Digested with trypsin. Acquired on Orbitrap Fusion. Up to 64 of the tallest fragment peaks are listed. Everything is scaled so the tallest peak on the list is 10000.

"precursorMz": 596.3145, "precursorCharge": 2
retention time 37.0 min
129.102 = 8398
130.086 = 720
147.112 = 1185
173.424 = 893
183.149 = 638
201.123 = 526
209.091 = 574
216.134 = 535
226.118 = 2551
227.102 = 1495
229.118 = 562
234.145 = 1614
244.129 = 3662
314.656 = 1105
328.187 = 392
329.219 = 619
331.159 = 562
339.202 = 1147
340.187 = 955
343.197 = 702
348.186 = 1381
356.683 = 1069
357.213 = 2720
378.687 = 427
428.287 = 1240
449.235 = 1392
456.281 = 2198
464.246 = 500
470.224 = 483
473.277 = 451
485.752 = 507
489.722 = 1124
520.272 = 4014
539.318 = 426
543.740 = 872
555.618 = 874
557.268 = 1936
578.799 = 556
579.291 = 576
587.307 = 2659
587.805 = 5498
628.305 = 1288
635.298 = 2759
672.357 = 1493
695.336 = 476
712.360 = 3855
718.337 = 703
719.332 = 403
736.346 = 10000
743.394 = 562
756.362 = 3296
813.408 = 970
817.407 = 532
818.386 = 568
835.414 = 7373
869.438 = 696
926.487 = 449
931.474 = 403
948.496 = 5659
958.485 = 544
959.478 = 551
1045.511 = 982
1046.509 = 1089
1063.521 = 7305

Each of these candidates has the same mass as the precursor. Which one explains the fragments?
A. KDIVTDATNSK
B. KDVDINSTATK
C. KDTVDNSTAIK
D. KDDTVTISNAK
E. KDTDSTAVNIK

It's A: KDIVTDATNSK.

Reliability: secure
Peak identities: y1-18 at 129.102 | y1-17 at 130.086 | y1 at 147.112 | int VT at 201.123 | a2 at 216.134 | b2-18 at 226.118 | b2-17 at 227.102 | int DI at 229.118 | y2 at 234.145 | b2 at 244.129 | int DIV at 328.187 | a3 at 329.219 | y3-17 at 331.159 | b3-18 at 339.202 | b3-17 at 340.187 | y3 at 348.186 | b3 at 357.213 | a4 at 428.287 | y4 at 449.235 | b4 at 456.281 | y5 at 520.272 | b5-18 at 539.318 | parent-18^2 at 587.307 | parent-17^2 at 587.805 | y6 at 635.298 | b6 at 672.357 | y7-18 at 718.337 | y7 at 736.346 | b7 at 743.394 | y8-18 at 817.407 | y8-17 at 818.386 | y8 at 835.414 | y9-17 at 931.474 | y9 at 948.496 | b9 at 958.485 | b10 at 1045.511 | b10+i at 1046.509 | y10 at 1063.521